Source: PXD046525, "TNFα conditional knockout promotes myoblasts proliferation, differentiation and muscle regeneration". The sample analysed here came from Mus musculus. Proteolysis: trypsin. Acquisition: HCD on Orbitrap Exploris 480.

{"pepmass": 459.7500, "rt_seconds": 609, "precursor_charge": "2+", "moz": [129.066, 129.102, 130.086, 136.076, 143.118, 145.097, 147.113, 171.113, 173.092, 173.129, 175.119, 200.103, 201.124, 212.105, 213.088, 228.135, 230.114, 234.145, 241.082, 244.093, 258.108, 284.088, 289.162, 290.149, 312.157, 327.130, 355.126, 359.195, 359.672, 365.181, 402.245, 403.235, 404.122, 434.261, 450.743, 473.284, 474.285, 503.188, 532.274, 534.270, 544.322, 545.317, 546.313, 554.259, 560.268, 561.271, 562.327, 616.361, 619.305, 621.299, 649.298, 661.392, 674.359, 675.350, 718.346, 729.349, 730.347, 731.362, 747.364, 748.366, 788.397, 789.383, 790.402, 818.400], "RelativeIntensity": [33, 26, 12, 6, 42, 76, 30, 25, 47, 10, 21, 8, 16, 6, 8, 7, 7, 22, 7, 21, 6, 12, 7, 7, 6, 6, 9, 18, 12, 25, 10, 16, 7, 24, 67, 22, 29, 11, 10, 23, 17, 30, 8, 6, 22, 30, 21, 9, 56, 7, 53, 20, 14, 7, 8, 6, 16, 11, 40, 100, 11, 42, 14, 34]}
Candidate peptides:
1. QEVQSLSK (99%)
Mods: none; Chemical formula: C38H67N11O15; Precursor mass error: +4.0 ppm; Bond coverage: 4 of 7; Measured neutral mass: 917.485 Da; Order not fixed by the main ion series: Q1-E2, V3-Q4, S5-L6
Peak identities: 129.102 y_1-18 | 130.086 y_1-17 | 147.113 y_1 | 230.114 a_2 | 234.145 y_2 | 241.082 b_2-17 | 258.108 b_2 | 434.261 y_4 | 450.743 precursor-18^2 | 554.259 b_5-18 | 661.392 y_6